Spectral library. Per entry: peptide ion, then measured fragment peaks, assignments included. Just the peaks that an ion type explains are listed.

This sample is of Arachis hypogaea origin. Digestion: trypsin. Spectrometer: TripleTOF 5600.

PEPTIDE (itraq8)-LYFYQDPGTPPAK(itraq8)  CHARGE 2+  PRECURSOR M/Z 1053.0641
390.293/17.2 a1
418.304/44.0 b1
451.315/36.2 y1
553.361/14.1 a2
581.371/22.1 b2
619.396/20.5 y3
716.460/100.0 y4
728.420/15.7 b3
891.498/25.3 b4
971.570/66.4 y7
1019.554/26.6 b5
1134.569/33.1 b6
1371.691/20.3 b9-H2O
1377.718/14.5 y10
Assignment confidence: 0.99

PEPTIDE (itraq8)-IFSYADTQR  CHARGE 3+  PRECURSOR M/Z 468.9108
136.077/100.0 Imm-Y
158.093/13.4 y1-NH3
175.121/25.1 y1
303.181/15.2 y2
305.210/13.3 cleaved tag
404.225/30.3 y3
418.304/20.9 b1
501.235/12.5 y4-H2O
519.247/30.2 y4
537.371/12.6 a2
565.356/19.2 b2
590.282/50.4 y5
753.345/36.0 y6
Assignment confidence: 0.99

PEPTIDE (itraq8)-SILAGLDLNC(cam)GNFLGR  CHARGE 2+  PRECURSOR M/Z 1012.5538
175.119/8.5 y1
232.140/5.6 y2
305.212/5.3 cleaved tag
392.242/39.1 b1
477.330/12.8 a2
487.311/11.0 b2-H2O
505.327/24.1 b2
618.406/22.8 b3
689.450/10.6 b4
746.461/7.2 b5
859.568/5.4 b6
974.594/7.0 b7
1004.033/5.4 p-NH3++
1050.520/42.5 y9
1165.560/9.3 y10
1335.656/25.3 y12
1406.684/16.9 y13
2024.101/100.0 p
Assignment confidence: 0.99

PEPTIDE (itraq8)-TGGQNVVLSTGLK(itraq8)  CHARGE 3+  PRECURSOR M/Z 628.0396
305.213/64.7 cleaved tag
406.259/38.8 b1
463.281/40.4 b2
621.428/62.9 y3
648.364/76.4 b4
722.477/27.6 y4
762.397/27.6 b5
809.503/25.9 y5
861.469/100.0 b6
922.577/33.3 y6
960.541/53.7 b7
Assignment confidence: 0.99